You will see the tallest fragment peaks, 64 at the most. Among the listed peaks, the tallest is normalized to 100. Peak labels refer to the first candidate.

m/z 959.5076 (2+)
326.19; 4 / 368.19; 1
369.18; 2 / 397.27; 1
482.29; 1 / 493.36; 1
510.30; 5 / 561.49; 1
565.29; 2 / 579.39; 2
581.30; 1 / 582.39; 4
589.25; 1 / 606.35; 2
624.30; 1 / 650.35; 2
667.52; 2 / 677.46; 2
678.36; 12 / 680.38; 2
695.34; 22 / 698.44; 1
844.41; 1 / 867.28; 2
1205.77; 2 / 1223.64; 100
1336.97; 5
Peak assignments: 1223.64 = y11 | 1336.97 = y12 +L | 582.39 = b6 | 695.34 = b7 +L | 565.29 = b6-NH3 | 677.46 = b7-H2O | 678.36 = b7-NH3
Sequence: ANPLDALPPSSFVLDAYK
Est. probability: 60%
Runners-up: none of these - 40%
Measured neutral mass: 1917.001 Da

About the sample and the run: Species sampled: Leishmania donovani. Deep proteome profiling of Leishmania donovani HU3 promastigotes used for proteogenomic re-annotation of the genome, including new protein-coding genes, N-terminal extensions and post-translational modifications. A single cultured sample was digested by different procedures (S-Trap or in-gel, trypsin or chymotrypsin) and analysed by LC-MS/MS; there are no experimental groups. Experimental condition: strain: HU3; material: promastigote cells; time: mid-logarithmic growth phase; medium: RPMI with 10% fetal bovine serum and hemin. Proteins were cut into peptides with trypsin. Mass spectrometer used: LTQ Orbitrap Velos. Fragments were measured at unit resolution, so match them within 0.5 m/z.